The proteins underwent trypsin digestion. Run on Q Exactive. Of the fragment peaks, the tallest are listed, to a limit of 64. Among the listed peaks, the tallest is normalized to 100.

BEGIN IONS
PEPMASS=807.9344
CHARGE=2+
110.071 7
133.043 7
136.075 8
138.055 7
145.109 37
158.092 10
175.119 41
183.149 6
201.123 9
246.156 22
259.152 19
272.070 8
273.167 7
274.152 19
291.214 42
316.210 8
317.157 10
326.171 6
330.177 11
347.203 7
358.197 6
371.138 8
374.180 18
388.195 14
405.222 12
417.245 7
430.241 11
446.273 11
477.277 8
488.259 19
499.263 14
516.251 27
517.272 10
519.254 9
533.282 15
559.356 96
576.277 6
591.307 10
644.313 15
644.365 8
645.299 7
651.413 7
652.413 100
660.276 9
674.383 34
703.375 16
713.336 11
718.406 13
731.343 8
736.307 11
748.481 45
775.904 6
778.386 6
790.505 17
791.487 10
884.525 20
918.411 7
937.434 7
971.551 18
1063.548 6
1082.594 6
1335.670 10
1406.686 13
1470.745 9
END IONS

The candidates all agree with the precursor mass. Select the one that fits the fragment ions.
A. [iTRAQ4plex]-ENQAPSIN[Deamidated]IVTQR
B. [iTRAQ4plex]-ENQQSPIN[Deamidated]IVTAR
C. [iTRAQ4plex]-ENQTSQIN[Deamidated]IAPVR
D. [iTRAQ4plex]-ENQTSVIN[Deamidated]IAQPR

B
The b and y ion matches total 4 for A, 13 for B, 4 for C and 4 for D.

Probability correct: 99%
Identified fragments: {"175.119": "y1", "246.156": "y2", "347.203": "y3", "446.273": "y4", "559.356": "y5", "674.383": "y6", "884.525": "y8", "971.551": "y9", "274.152": "b1", "388.195": "b2", "516.251": "b3", "644.313": "b4", "731.343": "b5", "158.092": "y1-17", "330.177": "y3-17", "477.277": "y9-18^2", "713.336": "b5-18", "488.259": "a3", "326.171": "int. PIN[Deamidated]", "145.109": "cleaved tag"}